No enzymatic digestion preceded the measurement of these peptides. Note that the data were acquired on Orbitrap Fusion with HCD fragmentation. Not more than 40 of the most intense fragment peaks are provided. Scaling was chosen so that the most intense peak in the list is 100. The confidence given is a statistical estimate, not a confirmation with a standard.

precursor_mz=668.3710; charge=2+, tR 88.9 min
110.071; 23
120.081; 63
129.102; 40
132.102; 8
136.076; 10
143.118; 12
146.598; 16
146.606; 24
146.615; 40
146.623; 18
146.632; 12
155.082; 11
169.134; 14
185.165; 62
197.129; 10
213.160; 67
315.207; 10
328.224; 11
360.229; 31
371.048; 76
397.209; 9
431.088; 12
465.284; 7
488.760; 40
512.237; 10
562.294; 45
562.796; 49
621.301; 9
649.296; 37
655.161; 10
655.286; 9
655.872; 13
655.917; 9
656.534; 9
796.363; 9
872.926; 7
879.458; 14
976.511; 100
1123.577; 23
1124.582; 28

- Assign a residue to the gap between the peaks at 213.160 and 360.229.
  Gap of 147.069 observed, consistent with residue mass 147.068 for phenylalanine (F).

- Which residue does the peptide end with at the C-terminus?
  L/I (leucine or isoleucine).

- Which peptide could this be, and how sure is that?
  VLFPGIEDHPVL
Assignment confidence: high, 99%
Competing matches: none found

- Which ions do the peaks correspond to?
  110.071 imm. H | 120.081 imm. F | 132.102 y1+ | 155.082 internal-PG | 169.134 internal-PV-CO | 185.165 a2+ | 197.129 internal-PV | 213.160 b2+ | 328.224 y3+ | 360.229 b3+ | 397.209 internal-PGIE | 465.284 y4+ | 488.760 y9++ | 512.237 internal-PGIED | 562.294 y10++ | 562.796 y10++ isotope | 649.296 internal-PGIEDH | 879.458 y8+ | 976.511 y9+ | 1123.577 y10+ | 1124.582 y10+ isotope

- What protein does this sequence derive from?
  Plexin-A4 (PLXNA4, Q9HCM2), residues 1324 to 1335 (not unique: other genes encoding it, 2).

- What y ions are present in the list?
  y1, y3, y4, y8, y9 and y10.

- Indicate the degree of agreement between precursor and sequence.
  Using the theoretical m/z of 668.3690, one obtains an error of +3.0 ppm.